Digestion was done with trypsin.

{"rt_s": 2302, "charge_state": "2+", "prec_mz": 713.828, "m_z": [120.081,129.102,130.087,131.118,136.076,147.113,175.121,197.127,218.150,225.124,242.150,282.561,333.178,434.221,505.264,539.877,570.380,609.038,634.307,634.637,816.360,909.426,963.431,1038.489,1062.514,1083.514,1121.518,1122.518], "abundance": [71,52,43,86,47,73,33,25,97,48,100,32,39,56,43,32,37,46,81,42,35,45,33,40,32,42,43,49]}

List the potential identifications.
LQM[+15.9949]EFQEATDAK
Posterior probability: 99%

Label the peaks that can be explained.
120.081 immonium F | 129.102 y1-H2O | 130.087 y1-NH3 | 147.113 y1 | 218.150 y2 | 225.124 b2-NH3 | 242.150 b2 | 333.178 y3 | 434.221 y4 | 505.264 y5 | 634.307 y6 | 909.426 y8 | 1038.489 y9 | 1121.518 y10-CH4SO | 1122.518 y10-CH4SO iso1